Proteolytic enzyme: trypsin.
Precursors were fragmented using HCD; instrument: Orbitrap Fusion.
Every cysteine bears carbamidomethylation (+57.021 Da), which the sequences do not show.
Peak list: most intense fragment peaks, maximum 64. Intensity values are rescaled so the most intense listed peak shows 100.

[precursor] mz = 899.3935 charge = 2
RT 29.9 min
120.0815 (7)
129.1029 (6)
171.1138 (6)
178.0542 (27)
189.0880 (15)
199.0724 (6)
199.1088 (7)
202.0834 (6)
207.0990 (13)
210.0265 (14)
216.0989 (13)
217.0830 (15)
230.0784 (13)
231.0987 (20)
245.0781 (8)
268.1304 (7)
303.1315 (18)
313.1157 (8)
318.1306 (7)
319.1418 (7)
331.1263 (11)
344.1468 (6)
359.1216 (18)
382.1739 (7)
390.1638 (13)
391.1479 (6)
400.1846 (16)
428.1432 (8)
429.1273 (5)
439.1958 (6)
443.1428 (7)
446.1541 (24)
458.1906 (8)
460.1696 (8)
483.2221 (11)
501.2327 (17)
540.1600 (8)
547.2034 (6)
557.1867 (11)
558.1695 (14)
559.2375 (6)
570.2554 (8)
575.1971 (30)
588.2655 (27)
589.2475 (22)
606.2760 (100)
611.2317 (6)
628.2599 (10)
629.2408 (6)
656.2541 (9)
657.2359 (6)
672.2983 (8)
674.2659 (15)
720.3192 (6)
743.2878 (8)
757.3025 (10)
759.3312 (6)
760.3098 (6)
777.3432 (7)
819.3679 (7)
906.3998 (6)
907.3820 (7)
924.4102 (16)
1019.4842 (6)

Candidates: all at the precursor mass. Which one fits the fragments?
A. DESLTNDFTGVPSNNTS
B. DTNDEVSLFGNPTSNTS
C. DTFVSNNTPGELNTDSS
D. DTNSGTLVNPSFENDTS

(B)
For the b and y ions, the match counts are 2 for A, 10 for B, 1 for C and 3 for D.

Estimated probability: 99%
Identified fragments: 120.0815: imm. F; 171.1138: internal-PT-28; 189.0880: a2; 199.0724: b2-18; 199.1088: internal-PT; 202.0834: internal-SN; 207.0990: y2; 216.0989: internal-TN; 217.0830: b2; 230.0784: internal-ND; 245.0781: internal-DE; 303.1315: a3; 313.1157: b3-18; 319.1418: internal-FGN; 331.1263: b3; 344.1468: internal-DEV; 359.1216: internal-NDE; 390.1638: y4-18; 391.1479: y4-17; 400.1846: internal-NPTS; 428.1432: b4-18; 429.1273: b4-17; 446.1541: b4; 458.1906: internal-NDEV; 460.1696: internal-TNDE; 501.2327: internal-PTSNT; 547.2034: a5; 557.1867: b5-18; 558.1695: b5-17; 575.1971: b5; 588.2655: y6-18; 589.2475: y6-17; 606.2760: y6; 656.2541: b6-18; 657.2359: b6-17; 674.2659: b6; 720.3192: y7; 743.2878: b7-18; 759.3312: y8-18; 760.3098: y8-17; 777.3432: y8; 906.3998: y9-18; 907.3820: y9-17; 924.4102: y9; 1019.4842: y10-18